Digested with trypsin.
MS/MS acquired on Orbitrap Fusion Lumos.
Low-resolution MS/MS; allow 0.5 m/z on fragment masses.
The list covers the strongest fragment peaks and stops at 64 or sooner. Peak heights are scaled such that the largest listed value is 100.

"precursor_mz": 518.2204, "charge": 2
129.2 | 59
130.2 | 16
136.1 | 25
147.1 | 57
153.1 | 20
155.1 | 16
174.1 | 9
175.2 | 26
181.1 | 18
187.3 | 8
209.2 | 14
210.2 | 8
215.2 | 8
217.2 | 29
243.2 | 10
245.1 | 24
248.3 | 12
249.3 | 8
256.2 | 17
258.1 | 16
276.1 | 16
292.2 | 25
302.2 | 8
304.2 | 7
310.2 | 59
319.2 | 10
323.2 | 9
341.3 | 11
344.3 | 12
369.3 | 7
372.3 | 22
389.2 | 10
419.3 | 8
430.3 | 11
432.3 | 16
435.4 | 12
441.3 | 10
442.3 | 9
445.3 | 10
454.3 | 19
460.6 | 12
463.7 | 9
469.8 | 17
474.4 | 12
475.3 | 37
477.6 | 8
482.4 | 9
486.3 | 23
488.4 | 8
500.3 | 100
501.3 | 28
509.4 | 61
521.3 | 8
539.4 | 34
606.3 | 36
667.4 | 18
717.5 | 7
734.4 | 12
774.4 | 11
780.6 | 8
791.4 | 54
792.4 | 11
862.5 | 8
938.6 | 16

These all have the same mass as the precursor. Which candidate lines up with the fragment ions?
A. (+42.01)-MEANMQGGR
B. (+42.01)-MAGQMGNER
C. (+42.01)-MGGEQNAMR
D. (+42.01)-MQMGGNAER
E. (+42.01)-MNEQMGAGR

Selected: B, (+42.01)-MAGQMGNER.

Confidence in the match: good
Assignments:
mz,ion
174.1,b1
175.2,y1
217.2,a2
245.1,b2
302.2,b3
304.2,y2
430.3,b4
475.3,y4
509.4,p-H2O++
606.3,y5
717.5,y6-NH3
734.4,y6
774.4,y7-NH3
791.4,y7
792.4,y7 iso1
862.5,y8